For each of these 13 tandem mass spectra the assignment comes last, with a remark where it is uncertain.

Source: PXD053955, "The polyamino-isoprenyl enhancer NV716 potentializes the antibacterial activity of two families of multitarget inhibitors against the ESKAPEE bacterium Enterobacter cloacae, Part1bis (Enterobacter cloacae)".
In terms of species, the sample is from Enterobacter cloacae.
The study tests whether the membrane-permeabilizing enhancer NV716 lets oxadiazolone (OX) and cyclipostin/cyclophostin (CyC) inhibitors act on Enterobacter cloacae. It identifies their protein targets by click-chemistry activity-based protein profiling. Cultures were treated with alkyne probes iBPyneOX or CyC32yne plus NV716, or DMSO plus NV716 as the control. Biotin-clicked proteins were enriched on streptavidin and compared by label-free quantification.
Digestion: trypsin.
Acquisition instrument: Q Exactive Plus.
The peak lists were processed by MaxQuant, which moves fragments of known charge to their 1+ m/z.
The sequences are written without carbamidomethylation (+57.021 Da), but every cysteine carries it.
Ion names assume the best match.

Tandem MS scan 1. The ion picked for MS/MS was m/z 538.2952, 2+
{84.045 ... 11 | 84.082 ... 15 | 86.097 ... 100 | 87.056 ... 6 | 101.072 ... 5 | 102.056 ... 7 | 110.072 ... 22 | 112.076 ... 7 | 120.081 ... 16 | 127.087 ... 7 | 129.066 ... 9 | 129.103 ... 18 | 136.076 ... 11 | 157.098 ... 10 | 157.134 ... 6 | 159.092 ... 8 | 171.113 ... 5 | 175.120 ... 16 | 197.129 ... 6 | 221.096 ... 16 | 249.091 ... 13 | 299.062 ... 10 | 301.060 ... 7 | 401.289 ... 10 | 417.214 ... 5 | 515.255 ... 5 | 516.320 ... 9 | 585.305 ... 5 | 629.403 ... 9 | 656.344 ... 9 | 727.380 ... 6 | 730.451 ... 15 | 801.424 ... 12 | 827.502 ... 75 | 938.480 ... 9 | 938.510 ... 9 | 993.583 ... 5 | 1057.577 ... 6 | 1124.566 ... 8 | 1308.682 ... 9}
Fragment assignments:
y1: 175.120
y3: 401.289
y4: 516.320
y5: 629.403
y6: 730.451
y7: 827.502
b2: 249.091
a2: 221.096
imm. L/I: 86.097
Top hit: M(ox)TPTIDLLR (firm, 99%)
PTMs: oxidation on M1; Precursor error: +1.4 ppm; Matched intensity: 49%

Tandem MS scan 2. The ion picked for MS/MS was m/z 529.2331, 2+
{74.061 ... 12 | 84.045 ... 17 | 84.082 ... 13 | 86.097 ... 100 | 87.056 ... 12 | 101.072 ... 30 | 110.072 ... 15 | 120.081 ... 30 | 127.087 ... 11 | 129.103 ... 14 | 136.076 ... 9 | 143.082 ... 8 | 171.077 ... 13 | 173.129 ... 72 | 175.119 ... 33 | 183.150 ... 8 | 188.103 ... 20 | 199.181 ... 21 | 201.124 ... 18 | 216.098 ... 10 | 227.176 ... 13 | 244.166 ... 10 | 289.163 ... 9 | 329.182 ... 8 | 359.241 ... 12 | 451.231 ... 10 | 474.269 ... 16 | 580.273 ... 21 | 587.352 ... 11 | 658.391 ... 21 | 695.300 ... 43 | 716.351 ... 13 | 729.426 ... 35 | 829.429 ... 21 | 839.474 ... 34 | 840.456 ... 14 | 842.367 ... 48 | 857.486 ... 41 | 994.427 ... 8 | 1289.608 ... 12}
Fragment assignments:
y1: 175.119
y3: 451.231
y4: 580.273
y5: 695.300
y6: 842.367
b2: 216.098
a1: 87.056
a2: 188.103
imm. T: 74.061
imm. E-H2O: 84.045
imm. F: 120.081
Top hit: NTFDEFER (firm, 99%)
PTMs: none; Precursor error: +0.4 ppm; Matched intensity: 30%; Source protein: Probable endonuclease 4 (nfo, A0A330GMC3)

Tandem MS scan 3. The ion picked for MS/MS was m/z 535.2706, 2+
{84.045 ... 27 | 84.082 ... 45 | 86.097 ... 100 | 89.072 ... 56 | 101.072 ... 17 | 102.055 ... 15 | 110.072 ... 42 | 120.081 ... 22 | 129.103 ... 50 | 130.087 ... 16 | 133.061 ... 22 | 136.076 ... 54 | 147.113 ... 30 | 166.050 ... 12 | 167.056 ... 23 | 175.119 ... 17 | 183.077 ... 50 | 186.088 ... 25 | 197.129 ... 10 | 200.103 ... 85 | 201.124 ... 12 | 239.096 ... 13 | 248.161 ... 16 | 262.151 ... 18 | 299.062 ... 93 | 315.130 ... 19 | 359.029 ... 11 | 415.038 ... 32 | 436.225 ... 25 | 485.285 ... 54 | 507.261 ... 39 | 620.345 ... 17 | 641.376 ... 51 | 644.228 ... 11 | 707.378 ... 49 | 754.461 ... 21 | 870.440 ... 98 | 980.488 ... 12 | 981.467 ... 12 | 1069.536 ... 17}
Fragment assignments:
y1: 147.113
y2: 248.161
y4: 436.225
y5: 507.261
y6: 620.345
y7: 707.378
y8: 870.440
b2: 200.103
y1-H2O: 129.103
y1-NH3: 130.087
y9-H2O: 980.488
y9-NH3: 981.467
b2-NH3: 183.077
precursor: 1069.536
internal-SI: 201.124
imm. Q-NH3: 84.045
imm. K-NH3: 84.082
imm. L/I: 86.097
imm. Q: 101.072
imm. Y: 136.076
Top hit: AQYSIAGMTK (firm, 99%)
PTMs: none; Precursor error: -0.7 ppm; Matched intensity: 57%; Source protein: NH(3)-dependent NAD(+) synthetase (nadE, A0A7H8ULC2)

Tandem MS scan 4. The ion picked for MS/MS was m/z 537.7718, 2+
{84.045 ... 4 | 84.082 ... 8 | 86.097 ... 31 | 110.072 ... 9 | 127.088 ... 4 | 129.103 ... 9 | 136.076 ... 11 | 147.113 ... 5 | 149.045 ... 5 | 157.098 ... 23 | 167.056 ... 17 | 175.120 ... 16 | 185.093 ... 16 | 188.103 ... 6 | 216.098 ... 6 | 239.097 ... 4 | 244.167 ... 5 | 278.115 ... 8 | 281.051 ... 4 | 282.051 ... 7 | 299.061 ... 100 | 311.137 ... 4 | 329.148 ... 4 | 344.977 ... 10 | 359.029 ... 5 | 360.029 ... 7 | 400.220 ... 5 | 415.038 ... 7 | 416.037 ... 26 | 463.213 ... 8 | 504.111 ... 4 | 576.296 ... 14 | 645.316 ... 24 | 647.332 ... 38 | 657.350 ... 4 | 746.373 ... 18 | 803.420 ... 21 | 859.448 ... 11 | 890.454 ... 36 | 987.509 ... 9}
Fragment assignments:
y1: 175.120
y3: 463.213
y4: 576.296
y5: 647.332
y7: 803.420
y8: 890.454
y9: 987.509
b2: 185.093
b4: 329.148
b4-H2O: 311.137
a2: 157.098
imm. Q-NH3: 84.045
imm. L/I: 86.097
Top hit: SPSGVALQCR (firm, 99%)
PTMs: only the fixed ones; Precursor error: +0.3 ppm; Matched intensity: 40%; Source protein: Cytidine deaminase (cdd, A0AA42QXZ8)

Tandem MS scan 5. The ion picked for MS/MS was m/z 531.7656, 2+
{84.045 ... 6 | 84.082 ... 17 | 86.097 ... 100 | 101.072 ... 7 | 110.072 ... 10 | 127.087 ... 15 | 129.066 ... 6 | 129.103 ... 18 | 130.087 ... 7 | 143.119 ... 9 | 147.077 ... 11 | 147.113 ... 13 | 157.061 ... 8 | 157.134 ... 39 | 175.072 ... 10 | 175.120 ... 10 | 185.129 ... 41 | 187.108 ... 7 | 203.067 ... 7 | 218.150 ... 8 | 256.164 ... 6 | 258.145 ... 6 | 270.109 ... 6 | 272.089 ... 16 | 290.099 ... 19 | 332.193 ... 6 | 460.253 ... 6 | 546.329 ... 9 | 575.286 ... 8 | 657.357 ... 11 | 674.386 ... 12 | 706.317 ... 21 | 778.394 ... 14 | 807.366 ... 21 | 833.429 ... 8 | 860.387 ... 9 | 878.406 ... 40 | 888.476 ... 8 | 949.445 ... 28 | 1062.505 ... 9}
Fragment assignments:
y1: 147.113
y4: 460.253
y5: 575.286
y6: 706.317
y7: 807.366
y8: 878.406
y9: 949.445
b2: 185.129
b3: 256.164
y1-H2O: 129.103
y1-NH3: 130.087
y2-NH3: 258.145
y8-H2O: 860.387
a2: 157.134
imm. Q-NH3: 84.045
imm. K-NH3: 84.082
imm. L/I: 86.097
imm. Q: 101.072
Top hit: IAATMDNAQK (firm, 99%)
PTMs: none; Precursor error: -0.8 ppm; Matched intensity: 64%

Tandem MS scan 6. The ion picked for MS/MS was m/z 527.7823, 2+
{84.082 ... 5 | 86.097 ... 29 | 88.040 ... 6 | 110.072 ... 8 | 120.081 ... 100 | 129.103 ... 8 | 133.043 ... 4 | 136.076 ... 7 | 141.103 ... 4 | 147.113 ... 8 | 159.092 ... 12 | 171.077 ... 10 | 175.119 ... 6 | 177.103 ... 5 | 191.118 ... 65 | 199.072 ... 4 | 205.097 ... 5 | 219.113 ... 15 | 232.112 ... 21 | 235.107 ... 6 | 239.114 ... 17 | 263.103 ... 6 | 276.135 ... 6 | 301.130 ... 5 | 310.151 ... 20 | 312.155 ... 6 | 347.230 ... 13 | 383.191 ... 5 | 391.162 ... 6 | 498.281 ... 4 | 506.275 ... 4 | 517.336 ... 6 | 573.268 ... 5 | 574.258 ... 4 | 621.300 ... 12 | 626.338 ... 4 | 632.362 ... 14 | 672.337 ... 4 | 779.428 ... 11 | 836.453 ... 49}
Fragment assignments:
y1: 147.113
y3: 347.230
y5: 517.336
y6: 632.362
y7: 779.428
y8: 836.453
b2: 219.113
b3: 276.135
y1-H2O: 129.103
a2: 191.118
internal-FG-CO: 177.103
internal-FG: 205.097
internal-FD-CO: 235.107
internal-FD: 263.103
internal-GFDA: 391.162
imm. K-NH3: 84.082
imm. D: 88.040
imm. F: 120.081
Top hit: AFGFDAVTVK (fair, 65%); or AFGFDVATVK (speculative, 30%)
The evidence is split between these peptides.

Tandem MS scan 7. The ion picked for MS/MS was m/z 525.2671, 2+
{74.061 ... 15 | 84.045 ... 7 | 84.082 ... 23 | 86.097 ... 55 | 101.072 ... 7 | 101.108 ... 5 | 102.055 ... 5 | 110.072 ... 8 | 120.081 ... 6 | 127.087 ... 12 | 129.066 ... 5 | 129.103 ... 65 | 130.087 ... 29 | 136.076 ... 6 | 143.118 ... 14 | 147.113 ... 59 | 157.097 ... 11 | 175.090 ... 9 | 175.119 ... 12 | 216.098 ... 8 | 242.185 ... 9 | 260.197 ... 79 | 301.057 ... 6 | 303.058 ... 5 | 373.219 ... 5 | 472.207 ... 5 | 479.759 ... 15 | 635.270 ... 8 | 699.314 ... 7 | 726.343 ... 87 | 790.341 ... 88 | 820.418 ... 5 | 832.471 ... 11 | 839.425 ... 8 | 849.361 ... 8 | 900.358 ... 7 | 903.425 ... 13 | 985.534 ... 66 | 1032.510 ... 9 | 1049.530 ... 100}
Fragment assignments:
y1: 147.113
y2: 260.197
b6: 790.341
b7: 903.425
y1-H2O: 129.103
y1-NH3: 130.087
y2-H2O: 242.185
b6-CH4SO: 726.343
b7-CH4SO: 839.425
precursor: 1049.530
imm. E-H2O: 84.045
imm. K-NH3: 84.082
imm. L/I: 86.097
imm. K: 101.108
imm. E: 102.055
Top hit: M(ox)RIEEDLK (good, 90%)
PTMs: oxidation on M1; Precursor error: -2.5 ppm; Matched intensity: 70%

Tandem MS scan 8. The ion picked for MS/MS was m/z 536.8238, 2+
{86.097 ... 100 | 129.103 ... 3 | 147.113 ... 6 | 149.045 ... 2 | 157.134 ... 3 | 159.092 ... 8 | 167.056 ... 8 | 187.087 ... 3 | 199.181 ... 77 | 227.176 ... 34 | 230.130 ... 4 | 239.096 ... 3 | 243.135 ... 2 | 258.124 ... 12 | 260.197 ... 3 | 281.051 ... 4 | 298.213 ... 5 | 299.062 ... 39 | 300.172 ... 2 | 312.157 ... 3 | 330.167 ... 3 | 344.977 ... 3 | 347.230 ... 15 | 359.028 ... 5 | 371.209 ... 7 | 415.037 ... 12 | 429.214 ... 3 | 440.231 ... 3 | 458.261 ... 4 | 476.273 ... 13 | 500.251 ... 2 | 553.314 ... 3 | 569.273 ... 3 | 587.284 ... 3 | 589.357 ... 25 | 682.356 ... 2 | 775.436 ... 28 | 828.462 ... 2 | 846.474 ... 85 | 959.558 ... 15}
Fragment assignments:
y1: 147.113
y2: 260.197
y3: 347.230
y4: 476.273
y5: 589.357
y6: 775.436
y7: 846.474
y8: 959.558
b2: 227.176
b3: 298.213
y1-H2O: 129.103
y4-H2O: 458.261
y4-NH3^2: 230.130
y7-H2O: 828.462
a2: 199.181
internal-LE: 243.135
internal-AW: 258.124
internal-WL: 300.172
internal-LES-H2O: 312.157
internal-LES: 330.167
internal-LAW: 371.209
internal-WLE: 429.214
internal-AWLE: 500.251
imm. L/I: 86.097
imm. W: 159.092
Top hit: LLAWLESLK (fair, 65%); or LLAWLESIK (speculative, 35%)
Leucine and isoleucine cannot be told apart here.

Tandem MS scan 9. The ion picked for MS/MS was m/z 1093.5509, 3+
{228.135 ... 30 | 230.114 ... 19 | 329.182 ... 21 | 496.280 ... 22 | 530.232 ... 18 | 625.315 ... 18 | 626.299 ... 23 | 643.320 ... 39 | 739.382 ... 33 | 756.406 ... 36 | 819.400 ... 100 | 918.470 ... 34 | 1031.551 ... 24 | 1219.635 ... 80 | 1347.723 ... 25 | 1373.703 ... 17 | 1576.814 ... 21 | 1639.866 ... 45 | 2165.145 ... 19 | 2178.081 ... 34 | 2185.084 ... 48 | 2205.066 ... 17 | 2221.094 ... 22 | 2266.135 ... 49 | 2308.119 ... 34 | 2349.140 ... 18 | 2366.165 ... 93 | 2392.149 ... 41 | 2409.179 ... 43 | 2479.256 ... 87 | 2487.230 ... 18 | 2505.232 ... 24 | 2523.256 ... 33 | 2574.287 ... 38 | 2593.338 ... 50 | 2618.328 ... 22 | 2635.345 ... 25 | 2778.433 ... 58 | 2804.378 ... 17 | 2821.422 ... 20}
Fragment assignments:
y21: 2366.165
y23: 2593.338
y25: 2778.433
b16^2: 819.400
b22: 2392.149
b23: 2505.232
y21-NH3: 2349.140
b23-H2O: 2487.230
Top hit: AQVMAGQARPAMPEAQWPWLTALAEALNEK (speculative, 35%); or QTYFSTPSSLTHSAYPFWSGALFNRGRAK with an M+1 precursor (speculative, 10%); or anything else (tentative, 55%)
The evidence is split between these peptides.

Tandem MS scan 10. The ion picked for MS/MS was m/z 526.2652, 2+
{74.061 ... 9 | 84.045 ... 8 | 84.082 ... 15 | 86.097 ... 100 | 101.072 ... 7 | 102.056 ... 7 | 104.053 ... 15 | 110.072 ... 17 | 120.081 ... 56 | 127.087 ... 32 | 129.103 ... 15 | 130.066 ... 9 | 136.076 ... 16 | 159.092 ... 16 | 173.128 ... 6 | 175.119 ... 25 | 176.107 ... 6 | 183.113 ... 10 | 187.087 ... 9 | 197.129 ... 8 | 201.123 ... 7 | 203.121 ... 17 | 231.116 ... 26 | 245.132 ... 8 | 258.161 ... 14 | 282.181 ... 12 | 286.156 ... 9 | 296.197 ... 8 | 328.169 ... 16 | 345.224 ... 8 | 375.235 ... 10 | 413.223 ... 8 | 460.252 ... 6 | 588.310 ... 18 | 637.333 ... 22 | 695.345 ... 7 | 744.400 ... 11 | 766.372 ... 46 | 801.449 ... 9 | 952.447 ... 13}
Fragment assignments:
y1: 175.119
y3: 375.235
y5: 637.333
y6: 766.372
y7: 952.447
b2: 286.156
a2: 258.161
internal-SI-CO: 173.128
internal-SI-H2O: 183.113
internal-SI: 201.123
imm. E-H2O: 84.045
imm. L/I: 86.097
imm. E: 102.056
imm. F: 120.081
imm. W: 159.092
Top hit: VWEFDSIR (firm, 99%)
PTMs: none; Precursor error: +2.3 ppm; Matched intensity: 53%; Source protein: Phosphopantetheinyl transferase (HWQ14_05070, A0A7H8UBD1)

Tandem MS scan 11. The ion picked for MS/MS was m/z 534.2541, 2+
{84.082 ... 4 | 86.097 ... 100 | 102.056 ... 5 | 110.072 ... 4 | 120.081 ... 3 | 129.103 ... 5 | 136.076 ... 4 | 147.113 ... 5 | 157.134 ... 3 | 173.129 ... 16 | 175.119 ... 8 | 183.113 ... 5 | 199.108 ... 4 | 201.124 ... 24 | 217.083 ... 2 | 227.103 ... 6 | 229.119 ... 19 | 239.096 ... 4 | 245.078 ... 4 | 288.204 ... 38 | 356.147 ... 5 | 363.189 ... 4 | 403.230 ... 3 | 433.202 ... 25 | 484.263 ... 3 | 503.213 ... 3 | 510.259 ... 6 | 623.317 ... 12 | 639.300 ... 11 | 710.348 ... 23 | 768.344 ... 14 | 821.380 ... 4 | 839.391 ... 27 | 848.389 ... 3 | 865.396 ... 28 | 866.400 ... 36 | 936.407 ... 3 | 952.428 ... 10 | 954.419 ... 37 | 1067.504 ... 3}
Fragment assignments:
y1: 175.119
y2: 288.204
y3: 403.230
y5: 623.317
y6: 710.348
y7: 839.391
y8: 954.419
b2: 229.119
y7-H2O: 821.380
y8-H2O: 936.407
a2: 201.124
precursor: 1067.504
internal-ES: 217.083
internal-DE: 245.078
imm. L/I: 86.097
imm. E: 102.056
imm. Y: 136.076
Top hit: IDESGYDIR (firm, 99%)
PTMs: none; Precursor error: +0.5 ppm; Matched intensity: 61%; Source protein: Ribulose-phosphate 3-epimerase (rpe, A0ABD0BL66)

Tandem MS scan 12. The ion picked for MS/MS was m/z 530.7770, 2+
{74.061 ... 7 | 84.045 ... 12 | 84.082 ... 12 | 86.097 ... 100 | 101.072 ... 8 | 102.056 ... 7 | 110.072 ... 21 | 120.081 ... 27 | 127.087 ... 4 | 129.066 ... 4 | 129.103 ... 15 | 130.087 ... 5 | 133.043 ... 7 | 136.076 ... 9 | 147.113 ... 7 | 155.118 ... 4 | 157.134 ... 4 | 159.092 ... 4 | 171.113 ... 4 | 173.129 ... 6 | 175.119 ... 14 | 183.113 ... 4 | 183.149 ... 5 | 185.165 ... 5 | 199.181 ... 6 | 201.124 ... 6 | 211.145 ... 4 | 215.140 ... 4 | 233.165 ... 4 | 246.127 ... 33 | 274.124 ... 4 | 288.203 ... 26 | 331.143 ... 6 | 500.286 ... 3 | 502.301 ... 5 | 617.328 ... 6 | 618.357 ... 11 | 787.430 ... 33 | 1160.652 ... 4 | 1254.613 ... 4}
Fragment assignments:
y1: 175.119
y2: 288.203
y4: 502.301
y5: 617.328
y7: 787.430
b2: 274.124
b3: 331.143
a1: 133.043
a2: 246.127
internal-LG: 171.113
imm. L/I: 86.097
Top hit: CLGLDVDIR (firm, 99%)
PTMs: only the fixed ones; Precursor error: +1.1 ppm; Matched intensity: 53%

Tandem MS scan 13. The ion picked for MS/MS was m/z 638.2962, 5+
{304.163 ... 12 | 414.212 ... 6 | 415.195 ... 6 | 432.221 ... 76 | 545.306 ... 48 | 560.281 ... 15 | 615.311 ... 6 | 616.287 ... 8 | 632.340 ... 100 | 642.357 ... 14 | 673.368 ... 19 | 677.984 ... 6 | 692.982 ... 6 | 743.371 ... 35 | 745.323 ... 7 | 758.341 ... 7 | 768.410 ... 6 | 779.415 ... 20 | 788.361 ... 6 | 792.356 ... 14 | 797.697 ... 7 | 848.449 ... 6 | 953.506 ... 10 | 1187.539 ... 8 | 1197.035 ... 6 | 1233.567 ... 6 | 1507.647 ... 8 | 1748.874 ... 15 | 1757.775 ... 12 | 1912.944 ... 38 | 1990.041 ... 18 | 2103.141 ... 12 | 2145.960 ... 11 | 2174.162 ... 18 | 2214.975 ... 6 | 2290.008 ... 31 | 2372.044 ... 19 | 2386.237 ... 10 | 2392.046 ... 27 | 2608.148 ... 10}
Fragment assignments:
y2: 304.163
y3: 432.221
y4: 545.306
y5: 632.340
y6: 779.415
b14: 1757.775
b17^3: 692.982
y3-H2O: 414.212
y3-NH3: 415.195
y5-NH3: 615.311
b18-H2O: 2145.960
b20-H2O: 2290.008
b21-NH3: 2392.046
Top hit: EWLHDSQMDLHDIHVGYSSGTFSLQER (good, 90%)
PTMs: none; Precursor error: -0.6 ppm; Matched intensity: 52%